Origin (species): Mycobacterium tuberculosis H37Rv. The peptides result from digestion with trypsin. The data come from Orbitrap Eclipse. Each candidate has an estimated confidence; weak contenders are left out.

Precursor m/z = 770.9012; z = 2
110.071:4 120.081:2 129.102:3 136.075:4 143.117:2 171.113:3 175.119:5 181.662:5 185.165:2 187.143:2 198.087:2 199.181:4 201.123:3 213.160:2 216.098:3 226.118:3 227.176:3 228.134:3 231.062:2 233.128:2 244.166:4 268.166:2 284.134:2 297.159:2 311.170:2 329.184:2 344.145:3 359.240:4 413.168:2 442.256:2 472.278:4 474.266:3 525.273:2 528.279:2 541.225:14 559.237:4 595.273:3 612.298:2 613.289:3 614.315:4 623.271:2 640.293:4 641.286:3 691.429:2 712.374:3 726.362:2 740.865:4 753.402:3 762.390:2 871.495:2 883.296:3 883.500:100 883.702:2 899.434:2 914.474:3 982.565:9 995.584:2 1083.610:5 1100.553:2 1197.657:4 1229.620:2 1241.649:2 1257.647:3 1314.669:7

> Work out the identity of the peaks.
883.500 (y8); 541.225 (b5-H2O); 982.565 (y9); 175.119 (y1); 1083.610 (y10); 640.293 (b6-H2O); 1197.657 (y11); 559.237 (b5); 359.240 (y3); 226.118 (internal-PQ); 216.098 (internal-NT); 228.134 (internal-LN); 344.145 (b3); 201.123 (internal-TV); 474.266 (y4); 641.286 (b6-NH3); 762.390 (p-NH3^2); 329.184 (internal-LNT); 442.256 (y8^2); 198.087 (internal-NT-H2O); 311.170 (internal-LNT-H2O); 231.062 (b2)

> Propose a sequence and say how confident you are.
1) DDLNTVPQALDLAR | 99%
Likely interfering peptide: GIRPLFDDITEGHA/2 at m/z 770.89, with 171.113 (b2); 284.134 (y3); 914.474 (b8); 1257.647 (b11); 1314.669 (b12)